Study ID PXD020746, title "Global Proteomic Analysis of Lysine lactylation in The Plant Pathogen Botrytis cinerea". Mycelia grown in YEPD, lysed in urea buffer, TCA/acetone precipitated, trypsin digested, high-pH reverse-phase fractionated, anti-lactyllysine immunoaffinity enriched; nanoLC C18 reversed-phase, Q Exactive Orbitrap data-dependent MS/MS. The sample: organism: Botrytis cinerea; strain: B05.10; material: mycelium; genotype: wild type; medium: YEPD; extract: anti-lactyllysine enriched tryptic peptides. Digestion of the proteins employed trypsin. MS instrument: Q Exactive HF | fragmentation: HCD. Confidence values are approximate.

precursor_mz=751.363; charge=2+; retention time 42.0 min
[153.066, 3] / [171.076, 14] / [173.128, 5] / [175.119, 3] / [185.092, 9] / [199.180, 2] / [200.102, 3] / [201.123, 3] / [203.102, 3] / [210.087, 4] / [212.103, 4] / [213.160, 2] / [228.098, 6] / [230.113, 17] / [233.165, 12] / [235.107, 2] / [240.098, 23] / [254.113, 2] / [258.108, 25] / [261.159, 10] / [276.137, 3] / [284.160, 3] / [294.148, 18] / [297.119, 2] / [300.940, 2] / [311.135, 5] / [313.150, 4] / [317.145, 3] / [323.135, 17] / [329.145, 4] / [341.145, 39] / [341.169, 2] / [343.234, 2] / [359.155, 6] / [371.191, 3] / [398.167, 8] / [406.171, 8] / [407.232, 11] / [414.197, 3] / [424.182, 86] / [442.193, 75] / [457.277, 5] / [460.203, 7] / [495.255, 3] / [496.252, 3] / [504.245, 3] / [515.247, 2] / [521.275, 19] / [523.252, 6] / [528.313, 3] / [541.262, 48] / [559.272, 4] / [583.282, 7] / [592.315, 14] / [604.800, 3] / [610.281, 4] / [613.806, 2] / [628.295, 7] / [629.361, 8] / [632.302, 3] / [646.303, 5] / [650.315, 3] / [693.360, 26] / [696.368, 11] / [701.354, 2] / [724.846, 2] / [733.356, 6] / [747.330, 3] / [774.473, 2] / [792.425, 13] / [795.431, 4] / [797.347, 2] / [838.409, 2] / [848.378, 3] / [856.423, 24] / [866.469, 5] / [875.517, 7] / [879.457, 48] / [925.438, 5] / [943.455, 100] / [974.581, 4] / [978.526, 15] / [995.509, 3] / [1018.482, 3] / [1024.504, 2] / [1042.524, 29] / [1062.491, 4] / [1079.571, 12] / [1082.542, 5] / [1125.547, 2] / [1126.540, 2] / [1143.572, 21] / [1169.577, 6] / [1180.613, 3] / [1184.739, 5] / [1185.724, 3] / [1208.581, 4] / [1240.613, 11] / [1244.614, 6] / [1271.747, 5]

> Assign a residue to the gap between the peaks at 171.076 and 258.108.
With a residue mass of 87.032, serine (S) matches the gap of 87.032.

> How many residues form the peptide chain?
The peptide has 14 residues.

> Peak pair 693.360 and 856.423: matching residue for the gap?
Gap: 163.063 | Match: tyrosine (Y) | Residue mass: 163.063

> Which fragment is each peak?
b2-H2O = 153.066 | b2 = 171.076 | internal TV-CO = 173.128 | internal TT-H2O = 185.092 | internal TV = 201.123 | internal TT = 203.102 | a3 = 230.113 | b3-H2O = 240.098 | b3 = 258.108 | y2-H2O = 276.137 | y2 = 294.148 | b4-H2O = 341.145 | y3-CH4SO = 343.234 | b4 = 359.155 | y3 = 407.232 | b5-H2O = 442.193 | y4-CH4SO = 457.277 | b5 = 460.203 | y4-NH3 = 504.245 | y4 = 521.275 | y5-CH4SO = 528.313 | b6-H2O = 541.262 | b6 = 559.272 | y5 = 592.315 | y11-H2O^2+ = 613.806 | b7-H2O = 628.295 | y6-CH4SO = 629.361 | b7 = 646.303 | y6 = 693.360 | y7-CH4SO = 792.425 | y7-H2O = 838.409 | y7 = 856.423 | y8-CH4SO = 879.457 | y8-H2O = 925.438 | y8 = 943.455 | y9-CH4SO = 978.526 | y9-H2O = 1024.504 | y9 = 1042.524 | y10-CH4SO = 1079.571 | y10-NH3 = 1126.540 | y10 = 1143.572 | y11-CH4SO = 1180.613 | b12 = 1208.581 | y11 = 1244.614

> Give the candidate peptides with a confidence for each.
(+42.01)-AGSTTVSYTANLM(+15.99)K
ID confidence: 0.99

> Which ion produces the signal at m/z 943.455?
The peak at m/z 943.455 is y8: the last 8 residues (SYTANLMK), charge 1+.